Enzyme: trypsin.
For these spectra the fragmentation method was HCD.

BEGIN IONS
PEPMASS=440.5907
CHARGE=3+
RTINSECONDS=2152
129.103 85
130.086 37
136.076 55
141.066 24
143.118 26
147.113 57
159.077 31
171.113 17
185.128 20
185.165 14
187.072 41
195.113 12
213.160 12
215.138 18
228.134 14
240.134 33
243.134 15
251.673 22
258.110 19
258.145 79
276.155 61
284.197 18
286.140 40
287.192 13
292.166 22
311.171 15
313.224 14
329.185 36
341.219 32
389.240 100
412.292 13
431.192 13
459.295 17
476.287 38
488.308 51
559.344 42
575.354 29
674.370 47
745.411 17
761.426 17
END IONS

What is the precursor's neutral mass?
That works out to 1318.750 Da: (m/z − 1.00728) × 3.

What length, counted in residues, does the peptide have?
Its length is 12 residues.

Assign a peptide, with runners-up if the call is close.
YKLAVADAVIEK (0.99)

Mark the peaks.
147.113: y1
276.155: y2
389.240: y3
488.308: y4
559.344: y5
674.370: y6
745.411: y7
292.166: b2
476.287: b4
575.354: b5
761.426: b7
129.103: y1-H2O
130.086: y1-NH3
258.145: y2-H2O
143.118: internal-AV-CO
159.077: internal-AD-CO
171.113: internal-AV
185.128: internal-LA
185.165: internal-VI-CO
187.072: internal-AD
213.160: internal-VI
215.138: internal-IE-CO
243.134: internal-IE
258.110: internal-ADA
284.197: internal-LAV
286.140: internal-VAD
313.224: internal-KLA
412.292: internal-KLAV
136.076: immonium Y

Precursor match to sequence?
The error is +0.5 ppm, given a calculated m/z of 440.5905.

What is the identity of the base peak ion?
mz=389.240; ion=y3; description=the last 3 residues (IEK), charge 1+

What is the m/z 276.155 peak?
The annotation at m/z 276.155 is y2, which stands for the last 2 residues (EK), charge 1+.

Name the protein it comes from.
Tryptophan--tRNA ligase, mitochondrial (WARS2, Q9UGM6), residues 302 to 313.